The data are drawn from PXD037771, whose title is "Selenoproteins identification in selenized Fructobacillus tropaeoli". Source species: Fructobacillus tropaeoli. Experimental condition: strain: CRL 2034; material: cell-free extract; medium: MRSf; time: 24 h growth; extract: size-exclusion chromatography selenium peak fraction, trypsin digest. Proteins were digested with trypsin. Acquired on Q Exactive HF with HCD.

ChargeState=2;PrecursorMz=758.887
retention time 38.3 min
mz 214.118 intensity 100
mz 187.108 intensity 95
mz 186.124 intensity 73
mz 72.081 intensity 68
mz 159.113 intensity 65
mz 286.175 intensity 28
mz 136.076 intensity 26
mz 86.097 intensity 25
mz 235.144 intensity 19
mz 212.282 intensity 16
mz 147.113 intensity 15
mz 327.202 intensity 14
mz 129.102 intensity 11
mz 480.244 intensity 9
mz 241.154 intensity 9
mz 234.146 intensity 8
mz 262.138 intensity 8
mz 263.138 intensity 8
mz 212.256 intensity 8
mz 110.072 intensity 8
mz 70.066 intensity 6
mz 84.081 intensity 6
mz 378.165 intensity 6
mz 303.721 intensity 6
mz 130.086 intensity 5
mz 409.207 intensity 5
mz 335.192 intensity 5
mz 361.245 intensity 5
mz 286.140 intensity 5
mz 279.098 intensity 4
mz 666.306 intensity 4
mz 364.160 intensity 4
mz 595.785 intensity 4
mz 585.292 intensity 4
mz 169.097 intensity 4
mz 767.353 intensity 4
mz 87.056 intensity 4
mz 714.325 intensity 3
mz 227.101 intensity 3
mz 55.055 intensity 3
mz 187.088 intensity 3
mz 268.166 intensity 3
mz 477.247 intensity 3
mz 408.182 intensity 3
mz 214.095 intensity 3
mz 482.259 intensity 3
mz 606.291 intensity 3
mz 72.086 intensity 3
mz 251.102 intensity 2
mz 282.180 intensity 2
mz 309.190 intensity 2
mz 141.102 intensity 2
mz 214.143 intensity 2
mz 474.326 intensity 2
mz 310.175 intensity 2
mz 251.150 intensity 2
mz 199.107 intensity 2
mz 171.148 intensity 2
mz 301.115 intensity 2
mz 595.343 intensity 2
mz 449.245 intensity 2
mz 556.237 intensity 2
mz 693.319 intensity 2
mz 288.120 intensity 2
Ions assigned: 147.113 is y1 +K | 234.146 is y2 +S | 335.192 is y3 +T | 585.292 is y5 +SY | 714.325 is y6 +E | 595.785 is y10²⁺ | 214.118 is b2 +NV | 327.202 is b3 +I | 129.102 is y1-H2O | 130.086 is y1-NH3 | 480.244 is y4-H2O | 309.190 is b3-H2O | 310.175 is b3-NH3 | 87.056 is a1 | 186.124 is a2 | 199.107 is internal-PE-CO | 227.101 is internal-PE | 251.102 is internal-SY | 251.150 is internal-HL | 364.160 is internal-PEH | 477.247 is internal-IPEH | 606.291 is internal-PEHLE | 693.319 is internal-PEHLES | 70.066 is P immonium | 72.081 is V immonium | 84.081 is K-NH3 immonium | 86.097 is L/I immonium | 110.072 is H immonium | 136.076 is Y immonium
Top candidate: NVIPEHLESYTSK (near certain)
Mods: none | Calculated mass: 1515.7569 Da | Share of listed intensity explained: 55% | Cleavages seen: 7 of 12 | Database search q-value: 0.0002 | Protein's organism: Fructobacillus tropaeoli | Observed mass: 1515.759 Da
Looks chimeric with: SVVYDGQTGEAFDK, charge 2, m/z 758.35; its peaks: 187.108 is b2 | 262.138 is y2 | 286.175 is b3 | 409.207 is y3 | 666.306 is y6 | 767.353 is y7